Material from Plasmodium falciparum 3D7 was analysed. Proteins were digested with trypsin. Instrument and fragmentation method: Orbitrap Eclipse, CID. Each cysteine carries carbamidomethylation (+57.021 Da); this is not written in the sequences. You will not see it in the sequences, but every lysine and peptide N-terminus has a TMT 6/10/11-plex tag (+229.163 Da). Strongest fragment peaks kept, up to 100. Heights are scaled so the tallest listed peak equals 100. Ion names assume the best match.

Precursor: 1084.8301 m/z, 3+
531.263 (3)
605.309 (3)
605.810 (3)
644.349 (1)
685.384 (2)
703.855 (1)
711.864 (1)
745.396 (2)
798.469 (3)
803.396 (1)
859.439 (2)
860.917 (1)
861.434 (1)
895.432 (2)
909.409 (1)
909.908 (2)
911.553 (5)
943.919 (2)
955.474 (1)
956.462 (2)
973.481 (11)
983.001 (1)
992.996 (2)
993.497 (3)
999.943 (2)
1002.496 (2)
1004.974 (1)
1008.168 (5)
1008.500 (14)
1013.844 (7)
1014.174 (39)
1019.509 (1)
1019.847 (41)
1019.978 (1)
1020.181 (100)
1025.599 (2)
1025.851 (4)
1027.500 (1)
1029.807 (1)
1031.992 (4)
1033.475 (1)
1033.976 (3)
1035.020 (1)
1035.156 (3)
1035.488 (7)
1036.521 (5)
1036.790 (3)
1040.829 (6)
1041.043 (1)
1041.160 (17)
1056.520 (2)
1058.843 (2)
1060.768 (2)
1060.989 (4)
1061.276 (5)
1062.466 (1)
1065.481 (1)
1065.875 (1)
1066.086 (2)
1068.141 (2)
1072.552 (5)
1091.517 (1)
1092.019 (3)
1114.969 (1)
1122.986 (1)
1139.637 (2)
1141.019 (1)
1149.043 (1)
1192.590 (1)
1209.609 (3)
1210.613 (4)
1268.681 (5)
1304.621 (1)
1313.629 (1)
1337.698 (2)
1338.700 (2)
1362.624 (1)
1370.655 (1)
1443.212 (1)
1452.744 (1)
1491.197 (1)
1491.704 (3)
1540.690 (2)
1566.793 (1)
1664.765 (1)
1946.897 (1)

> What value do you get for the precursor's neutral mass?
3251.468 Da, from (m/z − 1.00728) × 3.

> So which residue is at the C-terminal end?
Arginine [R].

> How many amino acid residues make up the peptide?
25 residues long.

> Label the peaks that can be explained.
| m/z | ion |
|---|---|
| 531.263 | y_4 |
| 644.349 | y_5 |
| 745.396 | y_6 |
| 859.439 | y_7 |
| 973.481 | y_8 |
| 1072.552 | y_9 |
| 1209.609 | y_10 |
| 605.309 | y_10++ |
| 711.864 | y_12++ |
| 909.409 | y_15++ |
| 685.384 | b_4 |
| 798.469 | b_5 |
| 911.553 | b_6 |
| 1025.599 | b_7 |
| 1139.637 | b_8 |
| 1268.681 | b_9 |
| 955.474 | y_8-H2O |
| 956.462 | y_8-NH3 |
| 1192.590 | y_10-NH3 |
| 803.396 | y_14-H3PO4++ |
| 943.919 | y_16-H3PO4++ |
| 1337.698 | b_10-H3PO4 |
| 1091.517 | b_17-H3PO4++ |
| 605.810 | y_10++ isotope |
| 909.908 | y_15++ isotope |
| 1092.019 | b_17-H3PO4++ isotope |
| 1210.613 | y_10 isotope |
| 1338.700 | b_10-H3PO4 isotope |

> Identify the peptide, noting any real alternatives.
  VNNQIINNES(+79.97)NNS(+79.97)NVHVNNTLNQNR 0.99